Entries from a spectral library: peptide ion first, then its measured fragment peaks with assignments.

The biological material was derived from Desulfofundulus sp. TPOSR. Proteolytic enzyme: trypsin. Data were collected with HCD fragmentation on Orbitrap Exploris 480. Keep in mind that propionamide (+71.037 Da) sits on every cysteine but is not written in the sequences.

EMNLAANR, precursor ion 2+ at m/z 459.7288
102.0555 = 10 a1;
110.0722 = 26;
120.0815 = 13;
129.1028 = 43;
130.0870 = 18;
147.1130 = 37;
166.0619 = 30;
167.0826 = 22;
175.1199 = 33 y1;
185.0936 = 20;
185.1297 = 15;
200.1403 = 11;
215.0871 = 14;
220.1099 = 17;
223.1562 = 9;
233.0959 = 31 a2;
237.1351 = 64;
242.1506 = 11;
243.0820 = 17 b2-H2O;
251.1535 = 12;
261.0903 = 11 b2;
282.1437 = 11;
323.1743 = 10;
350.2210 = 27;
357.1227 = 46 b3-H2O;
360.2009 = 47 y3;
402.7150 = 26;
409.7507 = 23;
425.2127 = 12;
431.2363 = 100 y4;
450.2466 = 11;
471.2915 = 10;
544.3228 = 41 y5;
568.3486 = 91;
641.3394 = 14 y6-NH3;
658.3679 = 83 y6;
681.4264 = 37;
733.3973 = 22;
771.4481 = 12;
804.4283 = 24
Match probability: 99%